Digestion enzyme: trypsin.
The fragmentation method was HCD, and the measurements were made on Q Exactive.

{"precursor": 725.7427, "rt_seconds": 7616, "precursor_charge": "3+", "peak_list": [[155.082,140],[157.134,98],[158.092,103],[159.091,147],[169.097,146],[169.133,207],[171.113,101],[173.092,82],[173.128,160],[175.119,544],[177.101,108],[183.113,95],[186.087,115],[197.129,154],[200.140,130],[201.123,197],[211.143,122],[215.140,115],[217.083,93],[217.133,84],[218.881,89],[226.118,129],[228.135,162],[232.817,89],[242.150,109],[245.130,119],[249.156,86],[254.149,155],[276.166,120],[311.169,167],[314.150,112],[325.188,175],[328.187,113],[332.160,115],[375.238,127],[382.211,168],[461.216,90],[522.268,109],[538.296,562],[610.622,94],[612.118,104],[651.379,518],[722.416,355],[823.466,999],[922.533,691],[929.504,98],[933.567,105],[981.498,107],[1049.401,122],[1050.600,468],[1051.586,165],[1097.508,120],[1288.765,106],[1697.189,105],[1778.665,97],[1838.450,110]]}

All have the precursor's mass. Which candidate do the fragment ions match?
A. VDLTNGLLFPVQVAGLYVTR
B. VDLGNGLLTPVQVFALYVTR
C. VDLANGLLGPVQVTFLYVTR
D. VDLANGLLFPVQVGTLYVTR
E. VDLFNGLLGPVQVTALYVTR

Option E.

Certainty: firm, 99%
Interpreted peaks:
  155.082 int GP
  158.092 y(1)-NH3
  169.133 int PV-CO
  171.113 int GL
  173.092 int TA
  173.128 int VT-CO
  175.119 y(1)
  183.113 int VT-H2O
  197.129 int PV
  200.140 int VQ-CO
  201.123 int VT
  228.135 int VQ
  254.149 int GPV
  276.166 y(2)
  325.188 int PVQ
  328.187 b(3)
  375.238 y(3)
  382.211 int GPVQ
  538.296 y(4)
  651.379 y(5)
  722.416 y(6)
  823.466 y(7)
  922.533 y(8)
  929.504 b(9)
  1050.600 y(9)